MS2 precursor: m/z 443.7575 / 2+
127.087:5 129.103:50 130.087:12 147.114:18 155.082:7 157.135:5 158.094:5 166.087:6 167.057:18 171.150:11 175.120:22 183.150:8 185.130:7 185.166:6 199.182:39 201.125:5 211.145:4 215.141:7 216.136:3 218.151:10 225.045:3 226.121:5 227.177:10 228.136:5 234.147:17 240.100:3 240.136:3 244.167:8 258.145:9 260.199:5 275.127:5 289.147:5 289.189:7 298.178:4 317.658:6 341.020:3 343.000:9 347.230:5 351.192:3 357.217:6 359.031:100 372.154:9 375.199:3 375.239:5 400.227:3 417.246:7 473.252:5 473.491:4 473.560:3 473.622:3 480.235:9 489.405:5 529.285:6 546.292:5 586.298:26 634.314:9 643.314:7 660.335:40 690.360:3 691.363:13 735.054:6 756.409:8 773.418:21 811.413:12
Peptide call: ILNEQAAK
Estimated confidence: firm
Formula: C38H67N11O13
Calculated mass: 885.4920 Da
Mass error: +9.5 ppm
Source protein: DNA mismatch repair protein Msh3 (MSH3, P20585)
Residues: 688-695
Taxon: Homo sapiens
Residues the ladder does not order: none
Annotated peaks:
  129.103 y1-H2O
  130.087 y1-NH3
  147.114 y1
  199.182 a2
  201.125 y2-NH3
  218.151 y2
  227.177 b2
  289.189 y3
  372.154 internal NEQ
  417.246 y4
  546.292 y5
  643.314 y6-NH3
  660.335 y6
  773.418 y7

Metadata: Biological source: Homo sapiens. Conditions of this sample: strain: HEK293T; material: cells; treatment: untreated; extract: tandem affinity purification (streptavidin and S-protein beads). The digestion used trypsin. The instrument was Q Exactive, and the fragmentation method was HCD.